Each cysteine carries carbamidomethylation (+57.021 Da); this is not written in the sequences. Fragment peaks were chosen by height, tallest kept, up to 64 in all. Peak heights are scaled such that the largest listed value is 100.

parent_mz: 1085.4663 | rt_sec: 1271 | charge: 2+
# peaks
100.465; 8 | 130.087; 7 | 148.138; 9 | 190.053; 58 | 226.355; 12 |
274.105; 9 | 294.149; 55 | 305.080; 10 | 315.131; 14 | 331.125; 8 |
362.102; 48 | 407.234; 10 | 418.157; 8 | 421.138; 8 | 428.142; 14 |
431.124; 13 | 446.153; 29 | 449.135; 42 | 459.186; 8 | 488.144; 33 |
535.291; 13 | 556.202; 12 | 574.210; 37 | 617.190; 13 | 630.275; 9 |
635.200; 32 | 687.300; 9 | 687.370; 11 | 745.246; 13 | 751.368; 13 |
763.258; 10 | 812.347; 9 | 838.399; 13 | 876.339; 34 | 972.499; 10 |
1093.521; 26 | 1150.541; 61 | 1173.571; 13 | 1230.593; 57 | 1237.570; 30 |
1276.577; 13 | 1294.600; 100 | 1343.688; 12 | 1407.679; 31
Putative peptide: (ac)-M(ox)DGSGEQLGSGGPTSSEQIM(ox)K (prob. 99%)
Mods: acetylation on the N-terminus, oxidation on M1 and oxidation on M20
Theoretical neutral mass: 2168.9202 Da
Matched intensity: 85%
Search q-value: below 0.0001
Observed mass: 2168.918 Da
Order not fixed by the main ion series: G5-E6, G12-T14, S16-E17, M20-K21
Assignments:
m/z 1294.600: y13
m/z 1150.541: y11
m/z 190.053: b1
m/z 1230.593: y13-CH4SO
m/z 294.149: y2
m/z 362.102: b3
m/z 449.135: b4
m/z 876.339: b8
m/z 488.144: b5-H2O
m/z 635.200: b6
m/z 1407.679: y14
m/z 1237.570: y12
m/z 1093.521: y10
m/z 315.131: int(GEQ)
m/z 1173.571: y12-CH4SO
m/z 838.399: y7
m/z 751.368: y6
m/z 431.124: b4-H2O
m/z 745.246: b7-H2O
m/z 535.291: y4
m/z 617.190: b6-H2O
m/z 1276.577: y13-H2O
m/z 1343.688: y14-CH4SO
m/z 687.370: y6-CH4SO
m/z 305.080: b2
m/z 763.258: b7
m/z 972.499: y9-CH4SO
m/z 407.234: y3
m/z 812.347: b8-CH4SO
m/z 274.105: int(SGE)
m/z 630.275: int(PTSSEQ)
m/z 421.138: a4
m/z 331.125: int(GSGE)
m/z 130.087: y1-NH3

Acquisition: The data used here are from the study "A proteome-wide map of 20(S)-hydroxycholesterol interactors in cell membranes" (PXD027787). The sample originates from Mus musculus. Recorded for this sample: strain: NIH3T3; material: cell lysate; extract: biotinylated 20(S)-hydroxycholesterol probe pulldown. The proteins underwent trypsin digestion. Note that fragmentation was by HCD.